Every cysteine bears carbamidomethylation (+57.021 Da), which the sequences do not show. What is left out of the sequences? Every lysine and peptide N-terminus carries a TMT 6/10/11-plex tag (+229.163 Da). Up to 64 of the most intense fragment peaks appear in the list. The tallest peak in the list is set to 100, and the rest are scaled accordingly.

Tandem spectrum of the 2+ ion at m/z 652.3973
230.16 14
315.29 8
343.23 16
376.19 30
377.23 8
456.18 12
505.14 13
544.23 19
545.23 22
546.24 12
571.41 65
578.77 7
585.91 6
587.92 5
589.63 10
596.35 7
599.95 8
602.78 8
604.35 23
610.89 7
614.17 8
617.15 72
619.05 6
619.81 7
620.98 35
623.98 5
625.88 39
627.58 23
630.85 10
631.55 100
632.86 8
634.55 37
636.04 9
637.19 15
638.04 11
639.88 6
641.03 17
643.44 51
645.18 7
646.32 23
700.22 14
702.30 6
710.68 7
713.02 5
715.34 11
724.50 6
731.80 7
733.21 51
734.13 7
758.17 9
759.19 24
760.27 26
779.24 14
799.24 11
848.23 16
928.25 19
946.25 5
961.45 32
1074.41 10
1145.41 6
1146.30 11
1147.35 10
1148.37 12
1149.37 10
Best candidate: ILDEVEK
Estimated probability: 0.75
Not ruled out: ILDELDK, probability 0.25
Different peptides fit this precursor.
Assignments, assuming the first:
571.41,b3+
733.21,y4+
643.44,parent-H2O++
961.45,y6+
376.19,y1+
604.35,y3+
928.25,b6+
848.23,y5+
343.23,b1+
700.22,b4+
505.14,y2+
456.18,b2+
715.34,y4-H2O+
799.24,b5+
315.29,a1+
377.23,y1+ isotope
734.13,y4+ isotope

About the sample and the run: Sample species: Mus musculus. The digestion used trypsin. The experiment used CID for fragmentation. MS2 resolution: low (0.5 m/z tolerance).